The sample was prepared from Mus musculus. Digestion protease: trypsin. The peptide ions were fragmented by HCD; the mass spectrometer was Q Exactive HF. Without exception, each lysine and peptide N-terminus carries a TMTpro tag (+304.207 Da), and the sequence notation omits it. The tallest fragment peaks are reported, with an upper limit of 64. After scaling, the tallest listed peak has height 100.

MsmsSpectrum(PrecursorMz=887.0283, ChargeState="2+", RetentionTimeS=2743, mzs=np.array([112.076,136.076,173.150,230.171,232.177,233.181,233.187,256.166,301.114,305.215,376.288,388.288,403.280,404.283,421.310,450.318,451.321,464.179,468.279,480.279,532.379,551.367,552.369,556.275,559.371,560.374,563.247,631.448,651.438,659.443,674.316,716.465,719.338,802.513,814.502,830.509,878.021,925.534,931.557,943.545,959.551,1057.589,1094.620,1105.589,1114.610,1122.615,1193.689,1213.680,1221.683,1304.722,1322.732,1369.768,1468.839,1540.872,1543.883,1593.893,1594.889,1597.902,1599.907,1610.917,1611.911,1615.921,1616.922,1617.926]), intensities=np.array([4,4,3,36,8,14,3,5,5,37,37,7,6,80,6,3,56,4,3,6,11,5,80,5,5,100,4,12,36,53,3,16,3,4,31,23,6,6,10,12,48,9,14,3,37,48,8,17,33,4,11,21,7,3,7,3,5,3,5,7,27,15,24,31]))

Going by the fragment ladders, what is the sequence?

Precursor neutral mass is 1772.042 Da (m/z 887.0283, charge state 2+).

Take water plus a proton (19.018) as the start and read the y series from the C-terminus:
y1 451.321: +432.303 = K(+304.21)
y2 552.369: +101.048 = T
y3 651.438: +99.069 = V
y4 814.502: +163.064 = Y
y5 943.545: +129.043 = E
y6 1057.589: +114.044 = N
y7 1114.610: +57.021 = G
y8 1213.680: +99.070 = V
y9 1369.768: +156.088 = R
From the end of the y ladder to the whole peptide (MH+): 403.28 = V with the terminal +304.21

The b-ion series, read from the N-terminus, with a start of 1.007 (one proton):
b1 404.283: +403.276 = V with the terminal +304.21
b2 560.374: +156.091 = R
b3 659.443: +99.069 = V
b4 716.465: +57.022 = G
b5 830.509: +114.044 = N
b6 959.551: +129.042 = E
b7 1122.615: +163.064 = Y
b8 1221.683: +99.068 = V
b9 1322.732: +101.049 = T
From the final b ion to the full peptide (MH+, water subtracted): 432.31 = K(+304.21)

matched_peptide = VRVGNEYVTK; calculated_mass = 1772.044 Da.

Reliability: 0.90
Ions assigned: [(136.08, "Y immonium"), (301.11, "internal GNE"), (305.22, "tag ion"), (376.29, "a1"), (404.28, "b1"), (451.32, "y1"), (464.18, "internal GNEY"), (480.28, "b6^2"), (532.38, "a2"), (552.37, "y2"), (560.37, "b2"), (631.45, "a3"), (651.44, "y3"), (659.44, "b3"), (716.47, "b4"), (802.51, "a5"), (814.50, "y4"), (830.51, "b5"), (878.02, "prec-18^2"), (925.53, "y5-18"), (931.56, "a6"), (943.55, "y5"), (959.55, "b6"), (1057.59, "y6"), (1094.62, "a7"), (1105.59, "b7-17"), (1114.61, "y7"), (1122.62, "b7"), (1193.69, "a8"), (1213.68, "y8"), (1221.68, "b8"), (1304.72, "b9-18"), (1322.73, "b9"), (1369.77, "y9")]